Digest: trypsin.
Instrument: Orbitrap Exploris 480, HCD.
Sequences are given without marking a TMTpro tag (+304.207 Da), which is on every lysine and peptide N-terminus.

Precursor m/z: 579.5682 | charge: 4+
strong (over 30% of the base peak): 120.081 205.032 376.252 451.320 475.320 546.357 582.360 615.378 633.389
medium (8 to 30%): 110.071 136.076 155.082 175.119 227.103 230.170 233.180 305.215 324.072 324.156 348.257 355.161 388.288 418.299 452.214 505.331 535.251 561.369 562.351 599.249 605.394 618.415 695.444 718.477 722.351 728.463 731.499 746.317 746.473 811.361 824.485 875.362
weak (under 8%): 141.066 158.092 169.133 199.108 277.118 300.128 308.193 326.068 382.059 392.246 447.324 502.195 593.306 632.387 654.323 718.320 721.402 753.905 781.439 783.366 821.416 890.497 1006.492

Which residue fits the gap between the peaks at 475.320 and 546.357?
The residue mass of alanine (A) is 71.037, which matches the gap of 71.037.

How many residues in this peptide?
15 amino acid residues.

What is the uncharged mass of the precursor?
It is 2314.244 Da, since (m/z − 1.00728) × 4 gives that value.

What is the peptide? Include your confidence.
1. AVASLPPEQM[Oxidation]FELMK	99%

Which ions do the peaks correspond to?
451.320  y1+
633.389  b4+
120.081  F immonium
615.378  b4-H2O+
475.320  b2+
582.360  y2+
546.357  b3+
376.252  b1+
452.214  int PPEQ
305.215  intact tag
746.473  b5+
695.444  y3+
599.249  int PPEQM[Oxidation]
728.463  b5-H2O+
227.103  int PE
355.161  int PEQ
605.394  a4+
324.156  int PPE
746.317  int PPEQM[Oxidation]F
718.477  a5+
348.257  a1+
824.485  y4+
447.324  a2+
277.118  int FE
199.108  int PE-CO
502.195  int PEQM[Oxidation]

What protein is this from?
Cleavage stimulation factor subunit 2 (CSTF2, P33240), residues 131 to 145 (other genes whose proteins hold it: 1).

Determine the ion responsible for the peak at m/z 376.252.
m/z 376.252 is due to b1+, that is, the first residue (A), charge 1+.